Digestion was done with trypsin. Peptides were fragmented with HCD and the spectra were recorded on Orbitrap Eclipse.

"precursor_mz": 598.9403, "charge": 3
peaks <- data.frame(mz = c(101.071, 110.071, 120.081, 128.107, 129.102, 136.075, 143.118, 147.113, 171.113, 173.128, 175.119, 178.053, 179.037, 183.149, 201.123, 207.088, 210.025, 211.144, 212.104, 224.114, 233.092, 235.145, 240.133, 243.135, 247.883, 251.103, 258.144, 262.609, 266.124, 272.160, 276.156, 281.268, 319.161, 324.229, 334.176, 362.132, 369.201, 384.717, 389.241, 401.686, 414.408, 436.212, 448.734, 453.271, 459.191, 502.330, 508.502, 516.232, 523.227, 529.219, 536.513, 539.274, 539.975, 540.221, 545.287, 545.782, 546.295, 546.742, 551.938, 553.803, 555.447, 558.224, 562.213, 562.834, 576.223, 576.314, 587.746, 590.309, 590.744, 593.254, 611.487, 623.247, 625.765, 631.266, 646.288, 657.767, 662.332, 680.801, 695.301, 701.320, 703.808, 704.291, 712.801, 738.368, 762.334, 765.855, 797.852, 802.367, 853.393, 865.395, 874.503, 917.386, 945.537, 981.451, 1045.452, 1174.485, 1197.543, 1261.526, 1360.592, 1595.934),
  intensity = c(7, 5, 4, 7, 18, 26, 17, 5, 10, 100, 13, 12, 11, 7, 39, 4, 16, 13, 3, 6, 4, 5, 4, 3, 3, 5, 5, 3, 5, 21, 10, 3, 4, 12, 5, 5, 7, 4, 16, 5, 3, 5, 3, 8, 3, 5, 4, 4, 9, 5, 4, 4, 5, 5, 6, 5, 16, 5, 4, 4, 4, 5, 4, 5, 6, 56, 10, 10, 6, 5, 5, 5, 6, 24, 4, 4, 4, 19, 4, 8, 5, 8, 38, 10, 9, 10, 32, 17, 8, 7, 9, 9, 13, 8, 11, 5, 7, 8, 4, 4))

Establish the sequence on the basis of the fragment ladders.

A neutral mass of 1793.799 Da follows from the precursor at m/z 598.9403 with charge 3+.

The y ions, taken from the C-terminus, build up from water plus a proton (19.018):
y1 175.119: +156.101 = R
y2 369.201: +194.082 = H(+57.02)
y3 516.232: +147.031 = M(+15.99)
y5 701.320: +185.088 = a gap that fits A + N, or G + Q (order open)
y6 802.367: +101.047 = T
y7 917.386: +115.019 = D
y8 1045.452: +128.066 = Q
y9 1174.485: +129.033 = E
y10 1261.526: +87.041 = S
Beyond the last y ion, up to the whole peptide (MH+): 533.28 = a gap, not read here

b ions read from the N-terminal end; the starting point is a proton (1.007):
b2 201.123: +200.116 = a gap that fits L/I + S, or T + V (order open)
b3 272.160: +71.037 = A

Across the two ladders, b 272.160 to the complement of y 1261.526: 262.13 = a gap that fits V + Y (order open)

Result: <gap 200.116>A<gap 262.13>SEQDT<gap 185.088>M[Oxidation]H[Carbamidomethyl]R, incomplete where a mass is shown.

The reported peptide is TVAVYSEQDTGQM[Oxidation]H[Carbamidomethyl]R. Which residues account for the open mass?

The gap of 200.116 is TV, calculated 200.116.
The gap of 262.13 is VY, calculated 262.132.
The gap of 185.088 is GQ, calculated 185.080.
Calculated mass 1793.800 Da; observed 1793.799 Da.

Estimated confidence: high, 90%
Annotation:
175.119	y1
369.201	y2
516.232	y3
701.320	y5
802.367	y6
401.686	y6^2
917.386	y7
459.191	y7^2
1045.452	y8
523.227	y8^2
1174.485	y9
587.746	y9^2
1261.526	y10
631.266	y10^2
712.801	y11^2
762.334	y12^2
797.852	y13^2
201.123	b2
272.160	b3
738.368	y6-64
853.393	y7-64
981.451	y8-64
1360.592	y11-64
680.801	y11-64^2
704.291	y11-17^2
765.855	y13-64^2
173.128	a2
593.254	parent-17^3
143.118	internal VA-28
171.113	internal VA
233.092	internal YS-18
251.103	internal YS
334.176	internal AVY
101.071	imm Q
110.071	imm H
136.075	imm Y